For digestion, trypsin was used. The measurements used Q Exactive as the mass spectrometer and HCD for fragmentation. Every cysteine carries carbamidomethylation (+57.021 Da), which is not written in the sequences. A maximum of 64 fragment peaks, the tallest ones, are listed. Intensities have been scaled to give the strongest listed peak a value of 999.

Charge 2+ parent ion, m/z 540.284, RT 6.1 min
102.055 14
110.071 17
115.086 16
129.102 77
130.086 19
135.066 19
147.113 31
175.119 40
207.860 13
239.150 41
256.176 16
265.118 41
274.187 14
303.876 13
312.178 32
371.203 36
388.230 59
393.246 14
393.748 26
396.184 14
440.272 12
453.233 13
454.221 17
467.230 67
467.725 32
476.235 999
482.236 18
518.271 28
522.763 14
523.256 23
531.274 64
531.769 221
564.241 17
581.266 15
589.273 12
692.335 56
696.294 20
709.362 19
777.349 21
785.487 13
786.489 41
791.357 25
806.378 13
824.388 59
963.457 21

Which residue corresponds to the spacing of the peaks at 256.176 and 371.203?
The gap is 115.027, which matches aspartate (D), residue mass 115.027.

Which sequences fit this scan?
VRDW[+31.9898]STRK
Chance of being right: 90%

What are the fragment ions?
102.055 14 ?
110.071 17 ?
115.086 16 ?
129.102 77 y1-H2O
130.086 19 y1-NH3
135.066 19 ?
147.113 31 y1
175.119 40 ?
207.860 13 ?
239.150 41 b2-NH3
256.176 16 b2
265.118 41 ?
274.187 14 ?
303.876 13 ?
312.178 32 ?
371.203 36 b3
388.230 59 ?
393.246 14 ?
393.748 26 ?
396.184 14 ?
440.272 12 ?
453.233 13 ?
454.221 17 ?
467.230 67 b7++
467.725 32 ?
476.235 999 ?
482.236 18 y7-NH3++
518.271 28 ?
522.763 14 ?
523.256 23 ?
531.274 64 p-H2O++
531.769 221 p-NH3++
564.241 17 ?
581.266 15 ?
589.273 12 b4
692.335 56 y5-NH3
696.294 20 ?
709.362 19 y5
777.349 21 b6
785.487 13 ?
786.489 41 ?
791.357 25 ?
806.378 13 y6-H2O
824.388 59 y6
963.457 21 y7-NH3

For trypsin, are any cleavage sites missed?
The missed-cleavage count is 2, with no cut after R2 and R7.

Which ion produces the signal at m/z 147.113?
The identity of the m/z 147.113 peak is y1: the last residue (K), charge 1+.

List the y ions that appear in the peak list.
y1, y5 and y6.

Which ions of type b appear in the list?
b2, b3, b4, b6 and b7.